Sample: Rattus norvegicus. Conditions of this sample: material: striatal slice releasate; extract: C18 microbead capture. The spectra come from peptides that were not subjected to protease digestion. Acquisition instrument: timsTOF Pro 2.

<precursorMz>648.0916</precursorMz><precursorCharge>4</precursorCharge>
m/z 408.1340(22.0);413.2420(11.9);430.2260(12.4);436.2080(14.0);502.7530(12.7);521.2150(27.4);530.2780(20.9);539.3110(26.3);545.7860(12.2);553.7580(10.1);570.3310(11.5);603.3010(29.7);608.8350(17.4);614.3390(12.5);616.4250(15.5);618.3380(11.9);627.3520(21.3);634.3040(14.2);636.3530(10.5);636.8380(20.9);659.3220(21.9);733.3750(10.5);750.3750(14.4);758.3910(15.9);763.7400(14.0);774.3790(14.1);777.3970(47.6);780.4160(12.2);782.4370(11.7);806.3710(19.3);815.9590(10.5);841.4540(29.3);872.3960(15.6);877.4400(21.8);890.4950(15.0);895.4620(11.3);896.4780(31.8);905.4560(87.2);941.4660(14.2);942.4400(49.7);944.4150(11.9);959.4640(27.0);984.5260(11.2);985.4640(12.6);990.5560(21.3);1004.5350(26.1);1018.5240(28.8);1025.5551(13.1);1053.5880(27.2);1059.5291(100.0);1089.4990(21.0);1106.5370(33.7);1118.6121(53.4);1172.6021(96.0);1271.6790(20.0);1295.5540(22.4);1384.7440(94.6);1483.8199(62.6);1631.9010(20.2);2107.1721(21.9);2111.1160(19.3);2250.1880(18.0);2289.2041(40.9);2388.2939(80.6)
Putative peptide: SNVLRGM[Oxidation]GGAFVLVLYDEIKKYT
P(correct): 99%
Chemical formula: C118H189N29O34S | Monoisotopic mass: 2588.3672 Da | Bond coverage: 13 of 22 | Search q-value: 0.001 | Measured neutral mass: 2588.337 Da
Annotated peaks:
m/z 408.1340(22.0) [internal-YDE];413.2420(11.9) [?];430.2260(12.4) [?];436.2080(14.0) [b9-NH3++];502.7530(12.7) [?];521.2150(27.4) [internal-LYDE];530.2780(20.9) [y8++];539.3110(26.3) [y4];545.7860(12.2) [?];553.7580(10.1) [b11++];570.3310(11.5) [b5];603.3010(29.7) [b12++];608.8350(17.4) [?];614.3390(12.5) [?];616.4250(15.5) [?];618.3380(11.9) [?];627.3520(21.3) [b6];634.3040(14.2) [?];636.3530(10.5) [y10++];636.8380(20.9) [?];659.3220(21.9) [?];733.3750(10.5) [?];750.3750(14.4) [?];758.3910(15.9) [?];763.7400(14.0) [y20+++];774.3790(14.1) [b7];777.3970(47.6) [?];780.4160(12.2) [?];782.4370(11.7) [?];806.3710(19.3) [?];815.9590(10.5) [y13++];841.4540(29.3) [?];872.3960(15.6) [?];877.4400(21.8) [?];890.4950(15.0) [?];895.4620(11.3) [b10-CH4SO];896.4780(31.8) [y7];905.4560(87.2) [?];941.4660(14.2) [b10-H2O];942.4400(49.7) [b10-NH3];944.4150(11.9) [?];959.4640(27.0) [b10];984.5260(11.2) [?];985.4640(12.6) [?];990.5560(21.3) [?];1004.5350(26.1) [?];1018.5240(28.8) [?];1025.5551(13.1) [?];1053.5880(27.2) [?];1059.5291(100.0) [y8];1089.4990(21.0) [b11-NH3];1106.5370(33.7) [b11];1118.6121(53.4) [?];1172.6021(96.0) [y9];1271.6790(20.0) [y10];1295.5540(22.4) [?];1384.7440(94.6) [y11];1483.8199(62.6) [y12];1631.9010(20.2) [?];2107.1721(21.9) [?];2111.1160(19.3) [?];2250.1880(18.0) [?];2289.2041(40.9) [y20];2388.2939(80.6) [y21]